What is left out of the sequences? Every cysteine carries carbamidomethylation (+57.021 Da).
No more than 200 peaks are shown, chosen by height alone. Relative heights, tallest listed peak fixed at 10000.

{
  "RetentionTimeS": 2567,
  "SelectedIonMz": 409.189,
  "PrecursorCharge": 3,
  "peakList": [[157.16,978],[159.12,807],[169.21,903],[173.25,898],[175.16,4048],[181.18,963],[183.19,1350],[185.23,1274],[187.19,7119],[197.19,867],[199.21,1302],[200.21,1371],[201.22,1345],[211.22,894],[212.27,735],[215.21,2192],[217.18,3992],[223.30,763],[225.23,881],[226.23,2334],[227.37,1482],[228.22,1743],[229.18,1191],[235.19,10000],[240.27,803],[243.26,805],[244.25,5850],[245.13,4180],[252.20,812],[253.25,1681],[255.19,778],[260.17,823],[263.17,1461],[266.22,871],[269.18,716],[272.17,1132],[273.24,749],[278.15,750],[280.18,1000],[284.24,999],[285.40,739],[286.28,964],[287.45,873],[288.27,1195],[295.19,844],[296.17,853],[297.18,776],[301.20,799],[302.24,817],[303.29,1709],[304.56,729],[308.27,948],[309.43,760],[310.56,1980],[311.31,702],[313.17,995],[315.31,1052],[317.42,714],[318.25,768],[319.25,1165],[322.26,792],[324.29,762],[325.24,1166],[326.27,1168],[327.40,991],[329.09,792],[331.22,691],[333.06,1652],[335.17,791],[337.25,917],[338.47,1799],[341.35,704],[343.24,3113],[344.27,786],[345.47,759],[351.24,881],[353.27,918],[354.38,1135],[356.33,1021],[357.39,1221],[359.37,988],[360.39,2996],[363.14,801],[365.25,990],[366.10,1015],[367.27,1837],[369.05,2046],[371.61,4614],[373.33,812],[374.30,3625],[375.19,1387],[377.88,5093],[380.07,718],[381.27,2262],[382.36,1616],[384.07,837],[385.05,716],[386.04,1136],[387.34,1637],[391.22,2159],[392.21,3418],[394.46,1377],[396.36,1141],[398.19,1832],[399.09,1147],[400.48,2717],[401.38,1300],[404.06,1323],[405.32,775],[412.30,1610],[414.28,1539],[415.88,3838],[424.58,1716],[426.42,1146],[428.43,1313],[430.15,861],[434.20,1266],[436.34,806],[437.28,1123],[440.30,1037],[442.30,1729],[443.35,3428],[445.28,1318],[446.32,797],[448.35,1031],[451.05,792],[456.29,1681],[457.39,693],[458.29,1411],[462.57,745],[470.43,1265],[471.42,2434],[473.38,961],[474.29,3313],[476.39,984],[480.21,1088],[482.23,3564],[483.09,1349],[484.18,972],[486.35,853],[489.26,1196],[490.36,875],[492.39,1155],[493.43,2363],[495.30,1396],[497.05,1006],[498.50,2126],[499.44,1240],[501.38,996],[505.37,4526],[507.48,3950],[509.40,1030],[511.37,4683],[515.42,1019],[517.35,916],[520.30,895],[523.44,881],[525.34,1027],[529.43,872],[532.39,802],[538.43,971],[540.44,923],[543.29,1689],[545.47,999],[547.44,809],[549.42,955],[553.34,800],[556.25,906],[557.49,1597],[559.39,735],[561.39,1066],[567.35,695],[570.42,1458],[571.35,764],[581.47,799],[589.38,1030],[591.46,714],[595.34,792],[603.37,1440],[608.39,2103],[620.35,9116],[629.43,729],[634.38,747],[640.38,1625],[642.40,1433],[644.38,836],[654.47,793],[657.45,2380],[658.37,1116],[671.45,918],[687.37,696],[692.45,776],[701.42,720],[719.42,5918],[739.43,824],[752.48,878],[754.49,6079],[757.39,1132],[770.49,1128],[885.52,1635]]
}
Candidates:
1. DFDEVDMAKR (99%)
PTMs: none; Elemental formula: C51H80N14O19S; Calculated monoisotopic mass: 1224.5445 Da; Intensity explained: 16%; Backbone bonds with an ion: 7 of 9; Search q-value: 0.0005; Measured neutral mass: 1224.545 Da; Order not shown by the fragments: D1-F2, D3-E4
Labelled peaks:
| m/z | ion |
|---|---|
| 175.16 | y1+ |
| 235.19 | a2+ |
| 263.17 | b2+ |
| 303.29 | y2+ |
| 360.39 | y6++ |
| 374.30 | y3+ |
| 482.23 | y8++ |
| 505.37 | y4+ |
| 620.35 | y5+ |
| 701.42 | y6-H2O+ |
| 719.42 | y6+ |

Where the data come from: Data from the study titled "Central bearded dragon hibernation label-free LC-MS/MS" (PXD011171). The sample comes from Pogona vitticeps. Proteins were proteolysed with trypsin. Data acquired on Orbitrap Fusion Lumos. Fragment masses are of low resolution, good to about 0.5 m/z.